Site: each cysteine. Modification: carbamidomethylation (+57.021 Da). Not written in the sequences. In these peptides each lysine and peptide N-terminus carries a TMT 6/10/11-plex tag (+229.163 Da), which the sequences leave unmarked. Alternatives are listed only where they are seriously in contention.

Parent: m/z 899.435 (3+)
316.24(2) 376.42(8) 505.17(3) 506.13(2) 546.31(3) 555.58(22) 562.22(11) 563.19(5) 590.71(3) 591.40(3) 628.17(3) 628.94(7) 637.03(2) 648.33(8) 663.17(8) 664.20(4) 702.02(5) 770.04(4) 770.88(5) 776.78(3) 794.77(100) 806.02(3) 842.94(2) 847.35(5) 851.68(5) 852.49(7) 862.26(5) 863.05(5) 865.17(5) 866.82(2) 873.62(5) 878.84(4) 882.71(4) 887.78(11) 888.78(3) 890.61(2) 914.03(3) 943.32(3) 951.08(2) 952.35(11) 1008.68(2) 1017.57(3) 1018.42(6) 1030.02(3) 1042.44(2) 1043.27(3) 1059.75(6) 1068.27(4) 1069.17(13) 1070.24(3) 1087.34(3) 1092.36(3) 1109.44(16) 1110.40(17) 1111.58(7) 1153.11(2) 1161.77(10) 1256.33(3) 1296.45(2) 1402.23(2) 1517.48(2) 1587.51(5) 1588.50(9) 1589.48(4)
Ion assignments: 376.42 y(1), 505.17 y(2), 562.22 y(3), 663.17 y(4), 1109.44 y(8), 555.58 y(8)++, 590.71 y(9)++, 648.33 y(10)++, 1110.40 y(17)++, 1069.17 b(7), 1587.51 b(11), 794.77 b(11)++, 842.94 b(12)++, 952.35 b(14)++, 1017.57 b(15)++, 847.35 y(6)-H2O, 563.19 y(3) isotope, 664.20 y(4) isotope, 1070.24 b(7) isotope
Assignment: SCSTFEQWFNAPFAMTGEK
Match confidence: 0.99
Modified residues: only the fixed ones | Chemical formula: C116[13C]8H180N26[15N]2O35S2 | Monoisotopic mass: 2695.2816 Da | Bond coverage: 11 of 18 | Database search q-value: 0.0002 | Protein match: SWI/SNF-related matrix-associated actin-dependent regulator of chromatin subfamily A member 4 (Smarca4, Q3TKT4) | Location: 935-953 | Neutral mass: 2695.283 Da

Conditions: Sample organism: Mus musculus. The enzyme used for digestion was trypsin. Fragmentation by CID. Expect fragment mass errors of up to 0.5 m/z.